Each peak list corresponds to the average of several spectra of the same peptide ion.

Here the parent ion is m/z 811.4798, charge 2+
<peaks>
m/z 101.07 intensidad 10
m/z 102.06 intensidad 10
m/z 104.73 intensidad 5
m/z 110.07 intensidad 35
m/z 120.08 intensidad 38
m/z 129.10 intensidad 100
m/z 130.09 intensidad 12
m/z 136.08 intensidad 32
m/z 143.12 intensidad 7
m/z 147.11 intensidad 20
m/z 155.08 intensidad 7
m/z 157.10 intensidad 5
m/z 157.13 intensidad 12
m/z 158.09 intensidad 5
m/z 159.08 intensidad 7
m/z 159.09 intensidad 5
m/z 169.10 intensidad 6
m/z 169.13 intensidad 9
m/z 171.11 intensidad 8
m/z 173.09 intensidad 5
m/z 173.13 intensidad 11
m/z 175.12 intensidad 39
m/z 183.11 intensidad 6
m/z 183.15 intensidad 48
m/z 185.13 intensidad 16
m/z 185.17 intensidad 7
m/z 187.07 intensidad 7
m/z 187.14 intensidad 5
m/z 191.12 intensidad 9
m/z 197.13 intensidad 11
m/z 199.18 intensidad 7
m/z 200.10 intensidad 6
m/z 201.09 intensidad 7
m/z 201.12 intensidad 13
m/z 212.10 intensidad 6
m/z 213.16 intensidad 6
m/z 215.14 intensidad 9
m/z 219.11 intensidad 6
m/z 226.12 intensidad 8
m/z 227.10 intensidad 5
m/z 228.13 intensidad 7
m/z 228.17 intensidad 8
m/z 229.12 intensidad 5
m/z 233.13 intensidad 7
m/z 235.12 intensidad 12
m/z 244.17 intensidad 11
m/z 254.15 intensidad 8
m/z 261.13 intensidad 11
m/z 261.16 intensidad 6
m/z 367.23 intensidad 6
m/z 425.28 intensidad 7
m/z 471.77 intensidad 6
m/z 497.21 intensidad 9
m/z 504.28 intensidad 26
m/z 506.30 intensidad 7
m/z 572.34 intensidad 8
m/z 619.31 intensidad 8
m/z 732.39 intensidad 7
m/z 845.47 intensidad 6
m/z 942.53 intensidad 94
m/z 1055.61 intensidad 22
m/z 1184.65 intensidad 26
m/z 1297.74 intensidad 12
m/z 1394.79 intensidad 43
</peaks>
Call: VKPLELPLLDSLER [near certain, 99%]
PTMs: none
Chemical formula: C74H128N18O22
Calculated mass: 1620.9451 Da
Matched intensity: 34%
Cleavages seen: 10 of 13
Protein's organism: Escherichia coli
Residues whose order the peaks leave open: V1-K2, S11-E13
Fragment ions:
* 102.06 = immonium E
* 158.09 = y1-NH3
* 175.12 = y1
* 228.17 = b2
* 471.77 = y8^2
* 504.28 = y4
* 619.31 = y5
* 732.39 = y6
* 845.47 = y7
* 942.53 = y8
* 1055.61 = y9
* 1184.65 = y10
* 1297.74 = y11
* 1394.79 = y12

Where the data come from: The analysed material came from Escherichia coli. Fragmentation technique: HCD.